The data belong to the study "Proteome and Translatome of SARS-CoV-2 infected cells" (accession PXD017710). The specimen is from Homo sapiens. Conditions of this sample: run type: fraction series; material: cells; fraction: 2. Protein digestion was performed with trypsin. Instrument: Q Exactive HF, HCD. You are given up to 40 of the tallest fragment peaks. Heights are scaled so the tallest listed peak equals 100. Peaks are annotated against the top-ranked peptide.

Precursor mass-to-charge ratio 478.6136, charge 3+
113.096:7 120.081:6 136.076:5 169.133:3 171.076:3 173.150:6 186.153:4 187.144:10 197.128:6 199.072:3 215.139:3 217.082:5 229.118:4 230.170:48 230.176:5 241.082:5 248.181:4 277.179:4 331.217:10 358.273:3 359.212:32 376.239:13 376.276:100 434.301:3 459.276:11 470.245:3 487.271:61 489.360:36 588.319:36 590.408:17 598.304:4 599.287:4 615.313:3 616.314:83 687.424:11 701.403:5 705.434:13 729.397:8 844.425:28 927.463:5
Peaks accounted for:
| m/z | ion |
|---|---|
| 376.276 | y1 |
| 616.314 | b3 |
| 487.271 | b2 |
| 230.170 | whole tag |
| 489.360 | y2 |
| 588.319 | a3 |
| 359.212 | b1 |
| 844.425 | b5 |
| 590.408 | y3 |
| 705.434 | y4 |
| 687.424 | y4-H2O |
| 459.276 | a2 |
| 187.144 | internal-TL-CO |
| 331.217 | a1 |
| 729.397 | b4 |
| 197.128 | internal-TL-H2O |
| 927.463 | b6-H2O |
| 217.082 | internal-DT |
| 701.403 | a4 |
| 599.287 | b3-NH3 |
| 598.304 | b3-H2O |
| 229.118 | internal-LD |
| 199.072 | internal-DT-H2O |
| 470.245 | b2-NH3 |
| 215.139 | internal-TL |
Best match: (tmt)-EQELDTLK(tmt) (99%)
Elemental formula: C57[13C]8H110N12[15N]2O21
Error: +0.7 ppm
Matched intensity: 88%
Bonds covered: 7 of 7
Organism: Homo sapiens
Observed mass: 1432.819 Da
Order not shown by the fragments: none